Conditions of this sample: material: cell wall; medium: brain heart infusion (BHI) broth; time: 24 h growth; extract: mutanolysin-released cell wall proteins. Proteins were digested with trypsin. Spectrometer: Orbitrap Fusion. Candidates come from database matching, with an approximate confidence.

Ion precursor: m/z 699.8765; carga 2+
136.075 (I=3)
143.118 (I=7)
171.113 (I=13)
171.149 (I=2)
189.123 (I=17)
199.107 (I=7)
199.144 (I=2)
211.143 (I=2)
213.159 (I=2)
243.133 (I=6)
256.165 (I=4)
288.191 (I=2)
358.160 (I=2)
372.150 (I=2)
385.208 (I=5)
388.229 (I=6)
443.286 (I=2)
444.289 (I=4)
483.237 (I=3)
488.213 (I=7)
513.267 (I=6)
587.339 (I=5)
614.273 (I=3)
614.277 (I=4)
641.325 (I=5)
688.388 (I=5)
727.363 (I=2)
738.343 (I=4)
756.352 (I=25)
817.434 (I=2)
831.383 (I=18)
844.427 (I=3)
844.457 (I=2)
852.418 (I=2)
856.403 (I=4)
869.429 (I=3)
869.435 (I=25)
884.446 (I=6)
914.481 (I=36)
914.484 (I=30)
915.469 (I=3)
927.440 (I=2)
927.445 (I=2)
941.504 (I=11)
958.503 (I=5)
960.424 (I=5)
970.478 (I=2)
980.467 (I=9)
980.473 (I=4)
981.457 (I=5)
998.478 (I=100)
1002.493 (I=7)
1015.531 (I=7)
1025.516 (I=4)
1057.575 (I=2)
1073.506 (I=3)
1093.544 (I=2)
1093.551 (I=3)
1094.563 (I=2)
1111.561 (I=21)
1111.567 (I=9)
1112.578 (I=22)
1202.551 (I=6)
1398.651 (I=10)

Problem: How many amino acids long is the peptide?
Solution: A total of 14 residues.

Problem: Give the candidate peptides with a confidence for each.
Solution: AALEQGADIEIVAV, near certain, 99%

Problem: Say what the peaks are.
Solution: [(171.113, "y(2)-H2O+"), (189.123, "y(2)+"), (213.159, "int IV"), (243.133, "int LE"), (256.165, "b(3)+"), (288.191, "y(3)+"), (358.160, "int DIE"), (372.150, "int QGAD"), (385.208, "b(4)+"), (513.267, "b(5)+"), (641.325, "b(7)+"), (738.343, "b(8)-H2O+"), (756.352, "b(8)+"), (869.435, "b(9)+"), (970.478, "a(10)+"), (980.467, "b(10)-H2O+"), (981.457, "b(10)-NH3+"), (998.478, "b(10)+"), (1093.551, "b(11)-H2O+"), (1094.563, "b(11)-H2O+ isotope"), (1111.561, "b(11)+")]

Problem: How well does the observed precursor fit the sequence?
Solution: Taking 699.8774 as the calculated m/z, the error equals -1.3 ppm.

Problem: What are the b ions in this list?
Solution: b3, b4, b5, b7, b8, b9, b10 and b11.

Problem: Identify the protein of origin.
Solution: Glyceraldehyde-3-phosphate dehydrogenase (APY09_07955, A0A0V8RR28), residues 20 to 33 (other genes whose proteins hold it: 1).